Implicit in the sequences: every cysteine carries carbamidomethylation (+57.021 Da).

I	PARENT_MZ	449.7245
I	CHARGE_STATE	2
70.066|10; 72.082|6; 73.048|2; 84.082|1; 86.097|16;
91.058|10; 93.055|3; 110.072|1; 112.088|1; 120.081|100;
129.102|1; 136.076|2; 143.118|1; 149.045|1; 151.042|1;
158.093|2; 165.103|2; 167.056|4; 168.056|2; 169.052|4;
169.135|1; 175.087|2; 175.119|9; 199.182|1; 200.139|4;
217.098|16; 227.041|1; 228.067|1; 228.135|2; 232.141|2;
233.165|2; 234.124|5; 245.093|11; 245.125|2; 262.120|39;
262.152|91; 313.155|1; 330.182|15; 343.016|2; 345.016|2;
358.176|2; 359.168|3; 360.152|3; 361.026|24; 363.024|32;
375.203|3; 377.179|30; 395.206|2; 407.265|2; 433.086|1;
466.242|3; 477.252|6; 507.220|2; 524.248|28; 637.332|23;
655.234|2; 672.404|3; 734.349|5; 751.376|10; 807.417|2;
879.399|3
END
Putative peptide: FNLFN(+0.98)SR - confident
Mods: deamidation on N5
Explained intensity: 69%
Neutral mass: 897.434 Da
Order not shown by the fragments: none
Annotation: [(120.081, "imm. F"), (262.152, "y2"), (262.120, "b2"), (377.179, "y3"), (524.248, "y4"), (637.332, "y5"), (86.097, "imm. L/I"), (245.093, "b2-NH3"), (751.376, "y6"), (175.119, "y1"), (234.124, "a2"), (734.349, "y6-NH3"), (200.139, "internal NL-CO"), (359.168, "y3-H2O"), (360.152, "y3-NH3"), (375.203, "b3"), (158.093, "y1-NH3"), (245.125, "y2-NH3"), (228.135, "internal NL"), (507.220, "y4-NH3"), (358.176, "b3-NH3"), (112.088, "imm. R-NH3")]

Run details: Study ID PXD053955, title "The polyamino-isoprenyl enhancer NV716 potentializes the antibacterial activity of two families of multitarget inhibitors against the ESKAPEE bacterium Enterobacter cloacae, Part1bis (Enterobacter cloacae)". Sample origin: Enterobacter cloacae. Sample conditions: strain: ATCC 23355; material: cell lysate; extract: streptavidin enrichment of click-labelled proteins. The proteins were cleaved with trypsin. These spectra were measured on Q Exactive Plus. These are deconvoluted peaks, so an ion of higher charge, the precursor included, can appear at its 1+ m/z.